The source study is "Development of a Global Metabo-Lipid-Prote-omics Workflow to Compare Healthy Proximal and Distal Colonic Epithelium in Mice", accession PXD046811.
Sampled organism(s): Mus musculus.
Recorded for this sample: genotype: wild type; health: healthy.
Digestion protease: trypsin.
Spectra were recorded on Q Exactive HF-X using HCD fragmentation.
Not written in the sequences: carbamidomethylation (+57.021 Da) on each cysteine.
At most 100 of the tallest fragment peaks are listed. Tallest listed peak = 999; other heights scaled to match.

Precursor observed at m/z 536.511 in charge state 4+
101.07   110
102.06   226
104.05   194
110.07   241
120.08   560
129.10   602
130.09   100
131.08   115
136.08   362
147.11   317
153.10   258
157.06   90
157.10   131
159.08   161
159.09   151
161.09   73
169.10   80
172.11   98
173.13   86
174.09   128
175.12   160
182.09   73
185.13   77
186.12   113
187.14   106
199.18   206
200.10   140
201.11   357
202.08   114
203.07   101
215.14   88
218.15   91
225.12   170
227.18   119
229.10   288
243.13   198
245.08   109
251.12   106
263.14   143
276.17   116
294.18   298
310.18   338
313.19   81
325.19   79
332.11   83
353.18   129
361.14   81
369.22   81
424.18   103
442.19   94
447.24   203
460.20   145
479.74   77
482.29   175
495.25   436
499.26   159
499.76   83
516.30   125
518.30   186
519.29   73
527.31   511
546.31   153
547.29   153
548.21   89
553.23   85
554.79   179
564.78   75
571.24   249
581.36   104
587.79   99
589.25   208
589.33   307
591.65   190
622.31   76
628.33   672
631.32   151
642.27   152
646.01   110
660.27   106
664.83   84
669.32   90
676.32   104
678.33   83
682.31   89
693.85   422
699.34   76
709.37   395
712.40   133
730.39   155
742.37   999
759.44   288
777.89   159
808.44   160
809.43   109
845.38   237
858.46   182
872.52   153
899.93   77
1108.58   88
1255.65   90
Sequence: VGTSDEAPMFGDKVYVHYK
Confidence: 0.99
Modified residues: none | Elemental formula: C97H143N23O30S | Intensity explained: 54% | Bonds covered: 14 of 18 | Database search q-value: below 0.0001 | Protein match: Peptidyl-prolyl cis-trans isomerase FKBP5 (Fkbp5, Q64378) | Measured neutral mass: 2142.015 Da
Identified fragments: immonium E 102.06, immonium M 104.05, immonium H 110.07, immonium F 120.08, a2 129.10, y1-NH3 130.09, internal GT-CO 131.08, immonium Y 136.08, y1 147.11, b2 157.10, internal GT 159.08, internal AP 169.10, internal PM-CO 201.11, internal SD 203.07, internal PM 229.10, internal DE 245.08, internal VY 263.14, y2 310.18, internal SDE 332.11, internal GTSD 361.14, b5-H2O 442.19, y3 447.24, b5 460.20, y12³⁺ 495.25, y4 546.31, y9²⁺ 554.79, b6-H2O 571.24, b6 589.25, y10²⁺ 628.33, b7-H2O 642.27, internal PMFGDK 676.32, y11²⁺ 693.85, y5 709.37, y12²⁺ 742.37, y13²⁺ 777.89, y6 808.44, y15²⁺ 899.93, y9 1108.58, y10 1255.65
Probably mixed in: QAIGIALETR (2+), giving y1 175.12, b2 200.10, y2 276.17, b3 313.19, y5 589.33, y7 759.44, y8 872.52